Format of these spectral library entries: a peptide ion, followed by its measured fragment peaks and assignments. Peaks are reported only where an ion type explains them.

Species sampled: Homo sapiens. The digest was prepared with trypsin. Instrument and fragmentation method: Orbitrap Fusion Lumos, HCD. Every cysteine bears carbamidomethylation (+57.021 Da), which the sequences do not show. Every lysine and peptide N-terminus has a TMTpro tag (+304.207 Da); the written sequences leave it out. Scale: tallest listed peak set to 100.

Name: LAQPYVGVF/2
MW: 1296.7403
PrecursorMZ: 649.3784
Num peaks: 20
120.081 8 imm(F)
157.097 3 VG internal
166.086 6 y1
233.128 24 PY-CO internal
256.165 1 VGV internal
261.123 7 PY internal
265.155 3 y2
360.192 2 PYV internal
390.304 2 a1
417.213 4 PYVG internal
418.299 10 b1
489.336 18 b2
589.399 5 a3
617.394 100 b3
849.514 5 a5
860.483 2 b5-NH3
877.509 18 b5
948.583 2 a6
976.577 4 b6
1033.598 11 b7
ID confidence: almost certain, 99%

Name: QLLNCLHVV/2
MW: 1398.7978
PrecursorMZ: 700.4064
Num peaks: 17
110.071 91 imm(H)
209.139 14 HV-CO internal
223.155 5 LH-CO internal
237.134 22 HV internal
251.150 6 LH internal
305.214 8 cleaved tag
354.214 22 y3
433.273 20 b1
546.358 31 b2
592.333 53 b7²⁺
641.866 9 b8²⁺
659.442 40 b3
773.484 38 b4
905.520 15 a5
933.515 71 b5
1018.604 20 a6
1046.599 100 b6
ID confidence: almost certain, 99%

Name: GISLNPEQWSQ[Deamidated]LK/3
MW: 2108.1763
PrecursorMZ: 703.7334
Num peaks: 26
159.092 28 imm(W)
199.108 10 PE-CO internal
227.103 23 PE internal
305.214 4 cleaved tag
337.151 4 PEQ-H2O internal
355.161 34 PEQ internal
362.236 5 b1
451.321 58 y1
475.320 14 b2
538.808 4 y6-H2O²⁺
544.342 6 b3-H2O
562.352 22 b3
564.404 45 y2
647.441 4 a4
657.426 7 b4-H2O
675.436 34 b4
693.447 16 y3
761.484 7 a5
762.471 4 y4-H2O
780.479 33 y4
789.479 100 b5
966.559 20 y5
1015.573 18 b7
1077.592 4 y6-NH3
1094.616 5 y6
1143.631 16 b8
ID confidence: almost certain, 98%

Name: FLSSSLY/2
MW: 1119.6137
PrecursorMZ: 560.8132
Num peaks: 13
120.081 18 imm(F)
136.076 36 imm(Y)
182.081 38 y1
295.165 13 y2
305.214 13 cleaved tag
452.283 73 b1
565.367 89 b2
652.399 33 b3
721.421 40 b4-H2O
739.432 36 b4
798.469 18 a5
808.453 100 b5-H2O
826.464 63 b5
ID confidence: almost certain, 99%

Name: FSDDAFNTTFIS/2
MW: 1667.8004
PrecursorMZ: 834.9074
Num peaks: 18
120.081 53 imm(F)
198.087 8 NT-H2O internal
216.098 3 NT internal
219.134 3 y2
233.165 9 FI-CO internal
261.160 3 FI internal
262.119 11 FN internal
305.215 3 cleaved tag
452.283 7 b1
539.316 3 b2
654.342 8 b3
769.369 35 b4
840.406 100 b5
959.480 7 a6
987.474 59 b6
1101.516 17 b7
1184.552 3 b8-H2O
1285.601 9 b9-H2O
ID confidence: almost certain, 99%